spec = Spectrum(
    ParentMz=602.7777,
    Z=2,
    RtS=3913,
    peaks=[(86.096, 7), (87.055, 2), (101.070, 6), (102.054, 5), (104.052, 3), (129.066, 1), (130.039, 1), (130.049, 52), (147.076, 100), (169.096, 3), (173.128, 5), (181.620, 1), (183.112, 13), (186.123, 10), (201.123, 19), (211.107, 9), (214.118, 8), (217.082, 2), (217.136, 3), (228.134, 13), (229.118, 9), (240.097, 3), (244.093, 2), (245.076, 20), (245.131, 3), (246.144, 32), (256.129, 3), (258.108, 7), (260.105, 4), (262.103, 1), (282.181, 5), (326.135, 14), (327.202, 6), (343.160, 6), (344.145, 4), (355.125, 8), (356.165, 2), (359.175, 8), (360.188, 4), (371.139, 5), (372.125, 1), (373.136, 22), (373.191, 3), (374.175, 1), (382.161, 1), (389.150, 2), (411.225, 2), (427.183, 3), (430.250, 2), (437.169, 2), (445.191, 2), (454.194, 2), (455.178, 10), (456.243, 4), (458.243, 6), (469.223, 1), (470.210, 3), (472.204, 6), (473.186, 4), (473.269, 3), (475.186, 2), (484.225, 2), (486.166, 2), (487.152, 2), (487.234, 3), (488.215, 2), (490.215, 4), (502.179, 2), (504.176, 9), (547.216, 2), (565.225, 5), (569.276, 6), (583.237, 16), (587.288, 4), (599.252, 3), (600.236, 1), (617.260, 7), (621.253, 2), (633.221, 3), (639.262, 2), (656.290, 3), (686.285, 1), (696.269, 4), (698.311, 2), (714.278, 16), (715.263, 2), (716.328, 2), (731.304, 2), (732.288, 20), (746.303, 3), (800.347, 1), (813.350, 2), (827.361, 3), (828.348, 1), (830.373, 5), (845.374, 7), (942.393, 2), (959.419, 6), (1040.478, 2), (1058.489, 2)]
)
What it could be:
#1 EVDEQMINVQ (prob. 0.50)
#2 EVDEQMLNVQ (prob. 0.50)
The I/L forms fit the peaks equally well.
Fragment assignments, taking the likeliest candidate: y1 = 147.076 | y1-NH3 = 130.049 | y2 = 246.144 | DEQ internal = 373.136 | DE internal = 245.076 | b6 = 732.288 | a2 = 201.123 | b6-H2O = 714.278 | b5-H2O = 583.237 | b3-H2O = 326.135 | y2-H2O = 228.134 | b4-H2O = 455.178 | NV-CO internal = 186.123 | b2-H2O = 211.107 | b2 = 229.118 | DEQM internal = 504.176 | MIN internal = 359.175 | DEQ-H2O internal = 355.125 | NV internal = 214.118 | imm. L/I = 86.096 | b7 = 845.374 | EQ internal = 258.108 | imm. Q = 101.070 | INV internal = 327.202 | MINV internal = 458.243 | VDEQ internal = 472.204 | y3-NH3 = 343.160 | b8 = 959.419 | EQM-H2O internal = 371.139 | a1 = 102.054 | b3 = 344.145 | QM internal = 260.105 | b4 = 473.186 | y3 = 360.188 | y4-NH3 = 456.243 | y5-NH3 = 587.288 | EQ-H2O internal = 240.097 | imm. M = 104.052 | y4 = 473.269 | MI internal = 245.131 | QMIN internal = 487.234 | b7-H2O = 827.361 | MI-CO internal = 217.136 | QMI internal = 373.191 | DE-CO internal = 217.082 | EQM internal = 389.150 | imm. N = 87.055 | b6-NH3 = 715.263 | b9 = 1058.489 | b8-NH3 = 942.393 | b9-H2O = 1040.478 | a4 = 445.191 | y1-H2O = 129.066 | b7-NH3 = 828.348

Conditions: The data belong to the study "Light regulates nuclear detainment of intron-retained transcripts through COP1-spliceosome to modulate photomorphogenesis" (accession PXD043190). Sample from Arabidopsis thaliana. Sample details: genotype: DCS2 overexpression (YFP tag); treatment: immunoprecipitation bait DCS2 (YFP tag). Digestion was done with trypsin. Note that the data were acquired on Orbitrap Fusion with HCD fragmentation.